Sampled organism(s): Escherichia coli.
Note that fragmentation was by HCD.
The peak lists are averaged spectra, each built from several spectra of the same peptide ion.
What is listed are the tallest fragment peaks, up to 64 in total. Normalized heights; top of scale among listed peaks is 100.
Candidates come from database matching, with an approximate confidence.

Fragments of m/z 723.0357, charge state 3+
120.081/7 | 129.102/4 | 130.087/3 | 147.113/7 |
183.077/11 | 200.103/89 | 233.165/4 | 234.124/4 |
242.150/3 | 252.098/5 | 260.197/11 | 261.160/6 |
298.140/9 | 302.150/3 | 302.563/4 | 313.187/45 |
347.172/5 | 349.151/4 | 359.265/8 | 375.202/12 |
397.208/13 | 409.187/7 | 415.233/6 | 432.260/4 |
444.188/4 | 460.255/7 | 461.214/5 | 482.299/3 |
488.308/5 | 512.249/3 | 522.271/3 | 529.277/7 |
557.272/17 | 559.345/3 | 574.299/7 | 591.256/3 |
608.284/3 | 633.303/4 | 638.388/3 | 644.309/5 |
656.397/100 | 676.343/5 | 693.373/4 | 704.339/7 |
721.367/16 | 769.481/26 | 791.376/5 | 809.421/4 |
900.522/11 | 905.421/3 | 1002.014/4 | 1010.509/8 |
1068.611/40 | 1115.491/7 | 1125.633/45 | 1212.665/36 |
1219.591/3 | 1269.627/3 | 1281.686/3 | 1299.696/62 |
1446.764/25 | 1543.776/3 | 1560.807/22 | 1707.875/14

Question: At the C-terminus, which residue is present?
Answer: That is lysine (K).

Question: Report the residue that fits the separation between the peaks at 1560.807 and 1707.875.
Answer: The distance between the peaks is 147.068, which fits the residue mass of phenylalanine (F), 147.068.

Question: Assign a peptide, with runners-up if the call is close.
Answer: M(ox)AQIFNFSSGPAMLPAEVLK (0.99)

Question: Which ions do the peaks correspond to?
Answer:
147.113,y1
260.197,y2
359.265,y3
488.308,y4
559.345,y5
656.397,y6
769.481,y7
900.522,y8
1068.611,y10
1125.633,y11
1212.665,y12
1299.696,y13
1446.764,y14
1560.807,y15
1707.875,y16
129.102,y1-H2O
130.087,y1-NH3
638.388,y6-H2O
1281.686,y13-H2O
1543.776,y15-NH3
1002.014,y19-NH3++
200.103,AQ internal
233.165,IF-CO internal
242.150,QI internal
261.160,IF internal
298.140,PAE internal
313.187,AQI internal
349.151,NFS internal
375.202,IFN internal
397.208,PAEV internal
409.187,FNF internal
460.255,AQIF internal
522.271,IFNF internal
120.081,Imm-F

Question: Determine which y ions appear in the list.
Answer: y1, y2, y3, y4, y5, y6, y7, y8, y10, y11, y12, y13, y14, y15 and y16.